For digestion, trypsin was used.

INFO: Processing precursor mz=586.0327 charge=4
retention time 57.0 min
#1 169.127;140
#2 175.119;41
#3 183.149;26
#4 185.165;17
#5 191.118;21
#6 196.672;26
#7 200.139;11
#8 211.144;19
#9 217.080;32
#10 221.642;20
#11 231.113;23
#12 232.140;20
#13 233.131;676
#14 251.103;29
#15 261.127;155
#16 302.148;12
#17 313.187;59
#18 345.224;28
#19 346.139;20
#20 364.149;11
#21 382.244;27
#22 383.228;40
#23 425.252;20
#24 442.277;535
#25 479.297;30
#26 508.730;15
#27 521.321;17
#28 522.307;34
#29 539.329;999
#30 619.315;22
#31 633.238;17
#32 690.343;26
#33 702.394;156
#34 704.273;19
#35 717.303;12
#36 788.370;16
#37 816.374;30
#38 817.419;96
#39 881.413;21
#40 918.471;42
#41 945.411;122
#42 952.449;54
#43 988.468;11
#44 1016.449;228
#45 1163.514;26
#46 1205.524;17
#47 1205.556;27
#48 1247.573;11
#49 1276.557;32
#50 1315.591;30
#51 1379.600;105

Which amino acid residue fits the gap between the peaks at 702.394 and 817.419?
The separation is 115.025, consistent with aspartate (D) at residue mass 115.027.

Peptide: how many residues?
Peptide length = 20 residues.

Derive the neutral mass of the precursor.
Mass (neutral) 2340.102 Da, computed as (m/z − 1.00728) × 4.

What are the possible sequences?
M[+15.9949]IPSKPM[+15.9949]C[+57.0215]VEAFTDYPPLGR
Estimated confidence: 99%

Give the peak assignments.
175.119  y1+
183.149  int(IP-CO)
211.144  int(IP)
217.080  int(TD)
221.642  y4++
232.140  y2+
233.131  a2+
261.127  b2+
313.187  int(PSK)
345.224  y3+
346.139  int(FTD-H2O)
364.149  int(FTD)
425.252  y4-NH3+
442.277  y4+
522.307  y5-NH3+
539.329  y5+
633.238  int(PM[+15.9949]C[+57.0215]VE)
702.394  y6+
704.273  int(PM[+15.9949]C[+57.0215]VEA)
717.303  int(PSKPM[+15.9949]C[+57.0215])
817.419  y7+
918.471  y8+

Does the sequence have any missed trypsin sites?
None present.

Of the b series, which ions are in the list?
b2.

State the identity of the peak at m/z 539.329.
The ion y5+ gives the peak at m/z 539.329; it corresponds to the last 5 residues (PPLGR), charge 1+.